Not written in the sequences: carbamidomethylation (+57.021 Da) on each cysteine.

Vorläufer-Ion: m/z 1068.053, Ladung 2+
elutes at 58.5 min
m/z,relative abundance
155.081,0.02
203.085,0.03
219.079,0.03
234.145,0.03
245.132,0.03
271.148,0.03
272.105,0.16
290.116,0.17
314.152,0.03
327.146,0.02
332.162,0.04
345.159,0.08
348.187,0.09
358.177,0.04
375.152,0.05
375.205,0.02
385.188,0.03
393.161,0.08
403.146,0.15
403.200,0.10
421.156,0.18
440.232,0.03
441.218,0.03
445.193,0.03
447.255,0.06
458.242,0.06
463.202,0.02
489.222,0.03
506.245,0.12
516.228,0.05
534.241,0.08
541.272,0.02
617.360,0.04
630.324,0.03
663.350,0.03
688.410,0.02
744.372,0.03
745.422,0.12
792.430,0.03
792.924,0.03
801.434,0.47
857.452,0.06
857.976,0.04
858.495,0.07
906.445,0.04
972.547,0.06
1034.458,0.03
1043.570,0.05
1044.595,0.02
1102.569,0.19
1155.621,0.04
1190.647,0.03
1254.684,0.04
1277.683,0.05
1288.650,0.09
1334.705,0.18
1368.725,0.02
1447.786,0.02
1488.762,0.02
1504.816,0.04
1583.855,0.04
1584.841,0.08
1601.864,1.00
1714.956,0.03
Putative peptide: MASMIPGLGSFANLGAGIVNSK
Probability: 99%
Other contenders: none
PTMs: none
Explained intensity: 76%
Backbone bonds with an ion: 16 of 21
Species: Nezara viridula
Observed mass: 2134.091 Da
Cleavage: one end was not made by the enzyme
Labelled peaks: {"internal PG": 155.081, "b(2)+": 203.085, "internal SM": 219.079, "y(2)+": 234.145, "internal MI": 245.132, "b(3)-H2O+": 272.105, "b(3)+": 290.116, "internal SMI-H2O": 314.152, "internal SMI": 332.162, "y(3)+": 348.187, "a(4)+": 393.161, "b(4)-H2O+": 403.146, "internal ASMI": 403.200, "b(4)+": 421.156, "y(4)+": 447.255, "a(5)+": 506.245, "b(5)-H2O+": 516.228, "b(5)+": 534.241, "y(6)+": 617.360, "y(8)+": 745.422, "y(17)-H2O++": 792.430, "y(17)-NH3++": 792.924, "y(17)++": 801.434, "y(18)++": 857.976, "y(9)+": 858.495, "y(10)+": 972.547, "y(12)+": 1190.647, "y(13)+": 1277.683, "y(14)+": 1334.705, "y(15)+": 1447.786, "y(16)+": 1504.816, "y(17)-H2O+": 1583.855, "y(17)-NH3+": 1584.841, "y(17)+": 1601.864, "y(18)+": 1714.956}

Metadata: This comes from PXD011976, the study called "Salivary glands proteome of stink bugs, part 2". Species sampled: Nezara viridula. Experimental condition: material: salivary glands; sex and stage: mature female; extract: soluble protein extract, trypsin digest. The protease used was trypsin. Spectrometer: Q Exactive Plus.